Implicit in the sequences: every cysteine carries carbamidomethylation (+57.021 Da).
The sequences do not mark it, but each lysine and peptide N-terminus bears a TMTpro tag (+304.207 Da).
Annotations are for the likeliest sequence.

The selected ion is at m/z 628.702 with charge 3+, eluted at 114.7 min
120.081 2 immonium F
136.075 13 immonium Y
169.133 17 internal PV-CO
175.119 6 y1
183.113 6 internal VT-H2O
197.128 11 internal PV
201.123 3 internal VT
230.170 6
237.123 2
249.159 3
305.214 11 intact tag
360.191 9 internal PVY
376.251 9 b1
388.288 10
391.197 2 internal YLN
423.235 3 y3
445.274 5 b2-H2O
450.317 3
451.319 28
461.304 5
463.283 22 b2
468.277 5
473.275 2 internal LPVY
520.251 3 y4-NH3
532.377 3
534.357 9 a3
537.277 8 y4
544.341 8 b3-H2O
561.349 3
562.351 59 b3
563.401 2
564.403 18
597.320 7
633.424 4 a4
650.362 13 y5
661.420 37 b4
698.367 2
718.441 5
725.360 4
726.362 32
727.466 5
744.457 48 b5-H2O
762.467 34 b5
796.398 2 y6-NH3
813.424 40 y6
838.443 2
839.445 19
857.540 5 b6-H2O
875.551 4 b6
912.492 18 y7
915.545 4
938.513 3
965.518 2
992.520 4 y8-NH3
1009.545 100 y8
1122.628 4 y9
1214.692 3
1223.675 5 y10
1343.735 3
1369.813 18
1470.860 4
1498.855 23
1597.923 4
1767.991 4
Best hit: ASVVTLPVYLNFTR
Match confidence: 0.99
Competing matches: none
Mods: only the fixed ones
From protein: Cytoplasmic dynein 1 heavy chain 1 (Dync1h1, Q9JHU4)
Residues: 4600-4613
Taxon: Mus musculus
Observed mass: 1883.084 Da
Residues the ladder does not order: F12-T13

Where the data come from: The sample was sourced from Mus musculus. Sample conditions: material: chondrocytes; extract: total protein (unenriched); fraction: 10. The protease used was trypsin. The instrument was Orbitrap Fusion Lumos.